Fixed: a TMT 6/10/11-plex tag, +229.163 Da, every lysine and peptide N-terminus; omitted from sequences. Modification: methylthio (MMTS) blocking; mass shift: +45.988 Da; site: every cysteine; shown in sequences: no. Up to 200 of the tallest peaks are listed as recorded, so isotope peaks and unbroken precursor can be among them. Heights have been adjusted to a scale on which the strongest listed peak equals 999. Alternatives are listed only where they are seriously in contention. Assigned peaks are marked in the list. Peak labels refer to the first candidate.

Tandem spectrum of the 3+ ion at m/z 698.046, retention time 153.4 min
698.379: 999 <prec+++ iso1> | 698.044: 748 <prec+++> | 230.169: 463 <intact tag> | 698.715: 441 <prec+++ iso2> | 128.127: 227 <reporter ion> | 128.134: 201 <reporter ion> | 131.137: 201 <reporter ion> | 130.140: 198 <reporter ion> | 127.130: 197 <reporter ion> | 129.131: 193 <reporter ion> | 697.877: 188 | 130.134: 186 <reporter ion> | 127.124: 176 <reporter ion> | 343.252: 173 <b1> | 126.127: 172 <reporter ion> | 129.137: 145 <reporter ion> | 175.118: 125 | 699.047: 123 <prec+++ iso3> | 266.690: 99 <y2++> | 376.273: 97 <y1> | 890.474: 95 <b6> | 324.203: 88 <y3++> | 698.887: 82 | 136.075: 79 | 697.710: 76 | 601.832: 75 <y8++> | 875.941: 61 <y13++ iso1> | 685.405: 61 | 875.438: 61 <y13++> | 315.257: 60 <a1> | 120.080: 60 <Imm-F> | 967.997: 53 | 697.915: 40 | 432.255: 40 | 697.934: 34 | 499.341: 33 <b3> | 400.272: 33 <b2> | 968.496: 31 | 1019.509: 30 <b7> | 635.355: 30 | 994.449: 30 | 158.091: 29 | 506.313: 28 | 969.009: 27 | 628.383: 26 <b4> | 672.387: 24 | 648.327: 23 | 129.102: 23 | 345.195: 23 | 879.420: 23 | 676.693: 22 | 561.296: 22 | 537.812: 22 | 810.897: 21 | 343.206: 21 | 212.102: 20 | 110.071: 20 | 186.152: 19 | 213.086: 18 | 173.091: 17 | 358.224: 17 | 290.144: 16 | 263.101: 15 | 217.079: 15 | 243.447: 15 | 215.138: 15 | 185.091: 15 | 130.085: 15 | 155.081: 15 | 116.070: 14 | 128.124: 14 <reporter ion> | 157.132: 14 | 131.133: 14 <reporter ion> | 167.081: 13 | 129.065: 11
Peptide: LGVEFDEITPDDRK - confident
Theoretical neutral mass: 2091.1254 Da; Intensity explained: 80%; Order not shown by the fragments: F5-D6, I8-D11

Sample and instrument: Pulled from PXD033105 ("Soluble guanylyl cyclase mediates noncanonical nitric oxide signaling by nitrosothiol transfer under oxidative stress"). Species listed for the study: Mus musculus and Rattus norvegicus. For digestion, trypsin was used. For these measurements the instrument was Q Exactive HF.